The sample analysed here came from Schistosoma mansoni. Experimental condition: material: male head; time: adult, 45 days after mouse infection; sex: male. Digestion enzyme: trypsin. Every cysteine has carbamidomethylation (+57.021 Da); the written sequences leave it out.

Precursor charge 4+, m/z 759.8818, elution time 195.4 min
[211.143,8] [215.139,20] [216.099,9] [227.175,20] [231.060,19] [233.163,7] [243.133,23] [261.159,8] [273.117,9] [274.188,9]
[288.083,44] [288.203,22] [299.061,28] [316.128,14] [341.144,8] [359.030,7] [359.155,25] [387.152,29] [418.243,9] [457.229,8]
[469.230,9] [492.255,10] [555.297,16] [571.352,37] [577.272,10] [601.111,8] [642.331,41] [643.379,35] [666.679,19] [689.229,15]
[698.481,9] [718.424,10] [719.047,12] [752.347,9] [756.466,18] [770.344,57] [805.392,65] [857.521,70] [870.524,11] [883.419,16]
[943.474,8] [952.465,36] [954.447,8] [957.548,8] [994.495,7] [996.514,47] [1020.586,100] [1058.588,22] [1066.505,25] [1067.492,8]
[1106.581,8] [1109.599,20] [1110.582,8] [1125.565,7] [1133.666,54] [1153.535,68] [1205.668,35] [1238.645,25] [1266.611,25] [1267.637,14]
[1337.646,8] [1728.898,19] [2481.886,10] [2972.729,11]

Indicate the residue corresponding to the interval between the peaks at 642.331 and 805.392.
gap=163.061; residue=tyrosine (Y); residue mass=163.063

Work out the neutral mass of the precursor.
Using (m/z − 1.00728) × 4, the mass is 3035.498 Da.

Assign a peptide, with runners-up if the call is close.
LLPHSAVYDIELFNSALSNFYSHAATR
Conf.: firm, 99%

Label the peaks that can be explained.
  1153.535 y10
  805.392 y7
  996.514 b9
  642.331 y6
  952.465 y8
  1266.611 y11
  1066.505 y9
  1238.645 b11
  1109.599 b10
  227.175 b2
  555.297 y5
  577.272 y10^2
  492.255 int PHSAV
  718.424 b7
  273.117 int NSA
  418.243 y4
  1337.646 y12

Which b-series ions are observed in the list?
b2, b7, b9, b10 and b11.